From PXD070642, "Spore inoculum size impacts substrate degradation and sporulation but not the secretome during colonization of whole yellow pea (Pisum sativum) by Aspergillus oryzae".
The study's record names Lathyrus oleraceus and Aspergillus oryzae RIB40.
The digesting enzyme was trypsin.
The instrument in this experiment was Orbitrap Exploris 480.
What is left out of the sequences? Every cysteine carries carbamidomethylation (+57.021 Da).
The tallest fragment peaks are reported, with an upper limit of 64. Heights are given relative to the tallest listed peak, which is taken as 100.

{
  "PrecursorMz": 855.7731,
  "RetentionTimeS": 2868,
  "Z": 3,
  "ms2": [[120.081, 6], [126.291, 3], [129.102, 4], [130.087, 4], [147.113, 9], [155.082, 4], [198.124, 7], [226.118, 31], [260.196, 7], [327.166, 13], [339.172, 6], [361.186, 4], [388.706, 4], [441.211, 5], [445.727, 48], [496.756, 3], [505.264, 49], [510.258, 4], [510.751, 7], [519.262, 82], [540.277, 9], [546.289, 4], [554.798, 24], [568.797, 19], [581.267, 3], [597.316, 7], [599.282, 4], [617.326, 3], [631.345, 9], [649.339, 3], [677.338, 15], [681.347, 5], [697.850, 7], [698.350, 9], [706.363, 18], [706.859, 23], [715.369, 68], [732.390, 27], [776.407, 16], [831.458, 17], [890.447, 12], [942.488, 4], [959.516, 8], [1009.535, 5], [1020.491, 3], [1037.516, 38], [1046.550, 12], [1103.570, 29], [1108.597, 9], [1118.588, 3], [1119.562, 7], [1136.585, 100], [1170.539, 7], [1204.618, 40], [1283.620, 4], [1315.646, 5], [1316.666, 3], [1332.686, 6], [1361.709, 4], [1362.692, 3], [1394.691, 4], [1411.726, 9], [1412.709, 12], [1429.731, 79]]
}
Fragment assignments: {"1136.585": "b11", "519.262": "b10++", "1429.731": "y13", "715.369": "y13++", "445.727": "b9++", "1204.618": "y11", "1037.516": "b10", "226.118": "int. PQ", "1103.570": "y10", "732.390": "y6", "706.859": "y13-NH3++", "568.797": "b11++", "706.363": "y13-H2O++", "831.458": "y7", "776.407": "b8", "677.338": "b7", "327.166": "int. PQT", "1412.709": "y13-NH3", "1046.550": "y9", "890.447": "b9", "540.277": "b6", "147.113": "y1", "1411.726": "y13-H2O", "1108.597": "a11", "631.345": "y5", "959.516": "y8", "198.124": "int. PQ-CO", "510.751": "b10-NH3++", "1119.562": "b11-NH3", "260.196": "y2", "339.172": "b7++", "120.081": "immonium F", "1332.686": "y12", "1315.646": "y12-NH3", "441.211": "b5", "681.347": "b13++", "388.706": "b8++", "1361.709": "b13", "599.282": "int. PQTGSQ", "510.258": "b10-H2O++", "942.488": "y8-NH3", "155.082": "b2", "361.186": "int. VNF", "130.087": "y1-NH3", "129.102": "y1-H2O", "617.326": "b12++", "1020.491": "b10-NH3", "649.339": "a7"}
Assignment: PGSAQVHVNFVPQTGSQVTNQEIK
P(correct): 0.98
Modifications: none; Elemental formula: C111H177N33O37; Error: -0.3 ppm; Bond coverage: 18 of 23; Species: Aspergillus oryzae; Neutral mass: 2564.297 Da